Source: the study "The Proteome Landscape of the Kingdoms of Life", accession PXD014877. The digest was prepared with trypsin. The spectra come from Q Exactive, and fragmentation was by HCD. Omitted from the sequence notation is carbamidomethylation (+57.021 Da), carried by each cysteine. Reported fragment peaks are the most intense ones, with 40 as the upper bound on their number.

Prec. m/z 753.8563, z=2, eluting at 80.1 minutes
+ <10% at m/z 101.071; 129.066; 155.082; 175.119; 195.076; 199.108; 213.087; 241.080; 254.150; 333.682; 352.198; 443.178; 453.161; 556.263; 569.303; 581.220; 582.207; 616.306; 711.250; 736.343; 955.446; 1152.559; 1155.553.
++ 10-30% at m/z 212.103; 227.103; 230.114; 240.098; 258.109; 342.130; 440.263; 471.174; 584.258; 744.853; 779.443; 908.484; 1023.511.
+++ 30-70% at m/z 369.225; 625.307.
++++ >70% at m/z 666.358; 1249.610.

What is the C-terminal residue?
Arginine, symbol R.

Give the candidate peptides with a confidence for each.
QEPEDELPEAPPR
Match confidence: 99%
Alternatives: none close

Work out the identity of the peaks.
666.358 is y6, 1249.610 is y11, 369.225 is y3, 625.307 is y11++, 471.174 is int(EPED), 744.853 is p-H2O++, 230.114 is a2, 342.130 is int(PED), 240.098 is b2-H2O, 258.109 is b2, 440.263 is y4, 1023.511 is y9, 779.443 is y7, 227.103 is int(EP), 908.484 is y8, 584.258 is int(PEDEL), 582.207 is b5-NH3, 241.080 is b2-NH3, 1152.559 is y10, 199.108 is int(EP-CO), 711.250 is b6-NH3, 581.220 is b5-H2O, 352.198 is y3-NH3, 616.306 is y11-H2O++, 175.119 is y1, 569.303 is y5, 101.071 is a1, 333.682 is y6++

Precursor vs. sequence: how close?
The deviation from the calculated m/z of 753.8572 is -1.2 ppm.

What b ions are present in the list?
b2.

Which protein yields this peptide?
Lysine-specific demethylase 2B (KDM2B, A0A8V1A6W0, Gallus gallus), residues 765 to 777.

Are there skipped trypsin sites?
It has none.